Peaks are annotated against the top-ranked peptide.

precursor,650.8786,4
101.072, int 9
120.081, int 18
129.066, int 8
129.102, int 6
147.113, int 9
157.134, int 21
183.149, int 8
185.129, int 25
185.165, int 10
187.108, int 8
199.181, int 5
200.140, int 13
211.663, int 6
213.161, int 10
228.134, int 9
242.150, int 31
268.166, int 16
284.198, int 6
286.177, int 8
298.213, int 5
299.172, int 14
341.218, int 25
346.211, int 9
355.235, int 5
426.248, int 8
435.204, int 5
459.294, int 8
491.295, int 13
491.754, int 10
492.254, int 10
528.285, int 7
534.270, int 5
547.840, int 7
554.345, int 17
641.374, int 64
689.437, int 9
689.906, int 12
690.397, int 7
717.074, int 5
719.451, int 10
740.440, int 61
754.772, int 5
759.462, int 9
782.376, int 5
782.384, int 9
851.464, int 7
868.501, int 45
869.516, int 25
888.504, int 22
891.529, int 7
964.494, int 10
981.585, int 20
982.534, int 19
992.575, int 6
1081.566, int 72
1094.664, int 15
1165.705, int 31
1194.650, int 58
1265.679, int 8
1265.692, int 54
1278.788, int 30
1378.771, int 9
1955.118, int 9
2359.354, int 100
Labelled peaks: y1 147.113 | y3 341.218 | y5 554.345 | y6 641.374 | y7 740.440 | y8 868.501 | y9 981.585 | y9 2+ 491.295 | y10 1094.664 | y10 2+ 547.840 | y11 1165.705 | y12 1278.788 | y13 2+ 689.437 | y18 1955.118 | y20 3+ 717.074 | y21 3+ 754.772 | y22 2359.354 | b2 129.066 | b3 242.150 | y1-H2O 129.102 | y8-NH3 851.464 | a2 101.072 | internal LA-CO 157.134 | internal LA 185.129 | internal LV-CO 185.165 | internal VS 187.108 | internal QV-CO 200.140 | internal LV 213.161 | internal QV 228.134 | internal GIP 268.166 | internal VLA 284.198 | internal LAL 298.213 | internal LLQ 355.235 | internal PLGHE 534.270 | Imm-F 120.081
Candidates:
1. AGIPLGHEFTSLVLALLQVSGRPPK, 99%
PTMs: none | Molecular formula: C120H198N32O32 | Theoretical neutral mass: 2599.4850 Da | Matched intensity: 60% | Precursor neutral mass: 2599.485 Da

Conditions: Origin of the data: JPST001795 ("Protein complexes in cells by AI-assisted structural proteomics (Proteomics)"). Sample source (organism): Bacillus subtilis subsp. subtilis str. 168. The sample: strain: 168. Protease: trypsin. The measurements were made on Q Exactive.